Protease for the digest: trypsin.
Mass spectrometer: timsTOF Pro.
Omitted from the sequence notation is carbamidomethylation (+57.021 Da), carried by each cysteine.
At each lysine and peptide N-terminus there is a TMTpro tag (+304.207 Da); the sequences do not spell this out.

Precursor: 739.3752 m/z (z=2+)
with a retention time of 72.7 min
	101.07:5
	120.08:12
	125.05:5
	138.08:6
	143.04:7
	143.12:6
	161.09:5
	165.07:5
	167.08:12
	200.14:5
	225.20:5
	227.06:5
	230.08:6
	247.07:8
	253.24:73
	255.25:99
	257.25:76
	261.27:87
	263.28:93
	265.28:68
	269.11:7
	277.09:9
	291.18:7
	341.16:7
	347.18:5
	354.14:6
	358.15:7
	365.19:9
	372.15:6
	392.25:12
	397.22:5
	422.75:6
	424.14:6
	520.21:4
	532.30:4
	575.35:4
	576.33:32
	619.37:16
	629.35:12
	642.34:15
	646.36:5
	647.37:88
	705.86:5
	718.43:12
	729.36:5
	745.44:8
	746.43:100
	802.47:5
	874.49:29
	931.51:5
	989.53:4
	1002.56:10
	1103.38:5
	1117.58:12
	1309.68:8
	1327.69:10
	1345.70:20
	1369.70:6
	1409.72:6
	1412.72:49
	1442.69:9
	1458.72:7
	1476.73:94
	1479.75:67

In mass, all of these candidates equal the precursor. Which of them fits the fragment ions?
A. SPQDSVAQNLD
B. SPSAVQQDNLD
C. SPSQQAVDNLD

B. b and y ions matched: 3 for A, 7 for B and 4 for C.

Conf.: almost certain
Annotated peaks:
Imm-Q	101.07
b1	392.25
b3	576.33
a4	619.37
b4-18	629.35
b4	647.37
b5	746.43
b6	874.49
b7	1002.56
b8	1117.58
b10-17	1327.69